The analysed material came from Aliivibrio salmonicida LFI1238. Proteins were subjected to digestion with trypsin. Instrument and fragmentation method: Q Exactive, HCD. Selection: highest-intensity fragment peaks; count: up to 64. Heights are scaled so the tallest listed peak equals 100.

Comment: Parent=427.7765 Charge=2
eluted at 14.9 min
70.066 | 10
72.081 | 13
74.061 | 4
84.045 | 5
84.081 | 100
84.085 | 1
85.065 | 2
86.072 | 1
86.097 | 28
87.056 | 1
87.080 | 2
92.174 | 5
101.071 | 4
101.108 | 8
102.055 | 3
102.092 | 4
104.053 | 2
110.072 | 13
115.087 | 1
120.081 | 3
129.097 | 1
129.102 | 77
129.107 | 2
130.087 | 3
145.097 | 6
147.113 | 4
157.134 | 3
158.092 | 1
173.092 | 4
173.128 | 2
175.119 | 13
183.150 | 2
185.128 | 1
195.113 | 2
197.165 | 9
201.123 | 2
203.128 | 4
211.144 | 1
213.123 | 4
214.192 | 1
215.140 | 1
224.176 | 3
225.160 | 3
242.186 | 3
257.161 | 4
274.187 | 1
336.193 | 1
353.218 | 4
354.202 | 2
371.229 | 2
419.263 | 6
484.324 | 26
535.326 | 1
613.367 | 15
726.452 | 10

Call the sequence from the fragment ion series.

Precursor: m/z 427.7765; charge: 2+; neutral mass: 853.538 Da.

The y-ion series, read from the C-terminus, with a start of 19.018 (water plus a proton):
y1 175.119: +156.101 = R
y2 274.187: +99.068 = V
y4 484.324: +210.137 = a gap that fits L/I + P (order open)
y5 613.367: +129.043 = E
y6 726.452: +113.085 = L/I
From the final y ion to the full peptide (MH+): 128.09 = K

b series (read from the N-terminus; start 1.007, a proton):
b2 242.186: +241.179 = a gap that fits K + L/I (order open)
b3 371.229: +129.043 = E

Reading, N- to C-terminus: KLE(210.137 Da)VR (unresolved stretches are given as masses). Leu and Ile weigh the same, so both are written L.

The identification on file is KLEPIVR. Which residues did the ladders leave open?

210.137: PI, 210.137 by calculation
Total: 853.539 Da calculated, 853.538 Da from the precursor.

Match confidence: 99%
Ion assignments: 175.119 [y1+] | 274.187 [y2+] | 484.324 [y4+] | 613.367 [y5+] | 726.452 [y6+] | 242.186 [b2+] | 371.229 [b3+] | 158.092 [y1-NH3+] | 257.161 [y2-NH3+] | 224.176 [b2-H2O+] | 225.160 [b2-NH3+] | 353.218 [b3-H2O+] | 354.202 [b3-NH3+] | 101.108 [a1+] | 214.192 [a2+] | 419.263 [p-NH3++] | 70.066 [imm. P] | 72.081 [imm. V] | 84.045 [imm. E-H2O] | 84.081 [imm. K-NH3] | 86.097 [imm. L/I] | 102.055 [imm. E]